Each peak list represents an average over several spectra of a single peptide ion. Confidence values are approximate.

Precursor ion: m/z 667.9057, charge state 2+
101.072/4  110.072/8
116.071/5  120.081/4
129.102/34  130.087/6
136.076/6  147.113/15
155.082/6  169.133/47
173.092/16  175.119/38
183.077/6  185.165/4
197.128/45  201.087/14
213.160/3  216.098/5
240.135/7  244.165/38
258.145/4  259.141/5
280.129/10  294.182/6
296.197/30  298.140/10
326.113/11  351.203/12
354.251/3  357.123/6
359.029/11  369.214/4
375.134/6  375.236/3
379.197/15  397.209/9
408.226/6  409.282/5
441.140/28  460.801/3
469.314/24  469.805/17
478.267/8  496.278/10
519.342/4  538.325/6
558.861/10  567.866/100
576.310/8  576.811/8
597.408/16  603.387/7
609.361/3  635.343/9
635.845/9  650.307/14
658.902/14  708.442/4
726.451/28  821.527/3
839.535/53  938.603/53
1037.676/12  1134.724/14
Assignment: EAPVVIEKPKPK
Chance of being right: 99%
Runners-up: nothing close
Modified residues: none
Formula: C62H107N15O17
Intensity explained: 77%
Protein match: Protein TonB (tonB, P02929)
Protein positions: 84-95
Order taken from the database: P9-K10
Peak assignments: 129.102: y1-H2O+ | 130.087: y1-NH3+ | 147.113: y1+ | 169.133: internal PV-CO | 173.092: a2+ | 183.077: b2-H2O+ | 185.165: internal VI-CO | 197.128: internal PV | 201.087: b2+ | 213.160: internal VI | 240.135: internal EK-H2O | 244.165: y2+ | 258.145: internal EK | 280.129: b3-H2O+ | 296.197: internal PVV | 298.140: b3+ | 354.251: y3-H2O+ | 369.214: a4+ | 379.197: b4-H2O+ | 397.209: b4+ | 409.282: internal PVVI | 460.801: y8-H2O++ | 469.314: y4+ | 469.805: y8++ | 478.267: b5-H2O+ | 496.278: b5+ | 519.342: y9++ | 538.325: internal PVVIE | 558.861: y10-H2O++ | 567.866: y10++ | 597.408: y5+ | 603.387: y11++ | 609.361: b6+ | 658.902: precursor-H2O++ | 708.442: y6-H2O+ | 726.451: y6+ | 821.527: y7-H2O+ | 839.535: y7+ | 938.603: y8+ | 1037.676: y9+ | 1134.724: y10+

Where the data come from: The biological material was derived from Escherichia coli. The peptide ions were fragmented by HCD.